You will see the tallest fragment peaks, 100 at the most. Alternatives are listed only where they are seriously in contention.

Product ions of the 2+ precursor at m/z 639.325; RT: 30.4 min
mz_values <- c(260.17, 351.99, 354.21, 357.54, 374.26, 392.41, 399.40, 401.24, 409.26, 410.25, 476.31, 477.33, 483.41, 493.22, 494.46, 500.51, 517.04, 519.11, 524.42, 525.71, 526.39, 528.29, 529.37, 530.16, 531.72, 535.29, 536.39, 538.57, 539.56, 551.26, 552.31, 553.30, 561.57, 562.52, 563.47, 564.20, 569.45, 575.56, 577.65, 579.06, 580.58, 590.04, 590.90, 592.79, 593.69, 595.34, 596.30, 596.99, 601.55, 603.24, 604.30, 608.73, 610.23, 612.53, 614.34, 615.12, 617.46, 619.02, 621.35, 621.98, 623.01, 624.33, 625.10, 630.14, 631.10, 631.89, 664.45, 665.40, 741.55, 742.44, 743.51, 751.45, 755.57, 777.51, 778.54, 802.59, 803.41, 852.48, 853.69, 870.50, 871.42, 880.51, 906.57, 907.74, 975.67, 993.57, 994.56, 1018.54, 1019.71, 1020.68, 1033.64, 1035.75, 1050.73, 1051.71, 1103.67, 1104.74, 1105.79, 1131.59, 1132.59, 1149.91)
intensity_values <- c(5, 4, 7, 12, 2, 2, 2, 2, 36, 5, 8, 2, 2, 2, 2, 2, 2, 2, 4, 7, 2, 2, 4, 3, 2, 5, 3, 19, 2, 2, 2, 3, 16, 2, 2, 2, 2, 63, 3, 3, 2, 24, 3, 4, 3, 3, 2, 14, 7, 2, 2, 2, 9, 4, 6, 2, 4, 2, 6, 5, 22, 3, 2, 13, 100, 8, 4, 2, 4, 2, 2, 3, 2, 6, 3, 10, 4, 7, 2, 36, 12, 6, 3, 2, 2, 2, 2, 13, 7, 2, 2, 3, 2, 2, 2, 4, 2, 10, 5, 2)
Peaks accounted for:
m/z 535.29: y4
m/z 664.45: y5 +E
m/z 777.51: y6 +I
m/z 906.57: y7 +E
m/z 993.57: y8 +S
m/z 561.57: y10²⁺ +AG
m/z 590.04: y11²⁺ +G
m/z 614.34: b7
m/z 1131.59: b11
m/z 354.21: b5-H2O
m/z 483.41: b6-H2O
m/z 630.14: precursor-H2O²⁺
m/z 665.40: y5 iso1
m/z 778.54: y6 iso1
m/z 907.74: y7 iso1
m/z 1132.59: b11 iso1
Peptide candidates:
* VGAGSEIEMKEK - confident
Mods: none
Calculated mass: 1276.6333 Da
Bond coverage: 8 of 11
From protein: Chaperonin GroEL (groEL, A0A1E7YW66)
Organism: Acidithiobacillus caldus
Observed mass: 1276.635 Da
Residues the ladder does not order: A3-G4, M9-E11

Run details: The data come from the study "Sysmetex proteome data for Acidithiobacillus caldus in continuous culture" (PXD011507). The sample originates from Acidithiobacillus caldus. Sample details: strain: DSM 8584; genome: GCF_000175575.2; setting: axenic continuous culture, 38 °C; medium: Mackintosh basal salt medium with 5 mM potassium tetrathionate, pH 2.0. Digested with trypsin. The spectra come from LTQ Orbitrap Elite, and fragmentation was by CID. The fragment scans are low resolution (about ±0.5 m/z).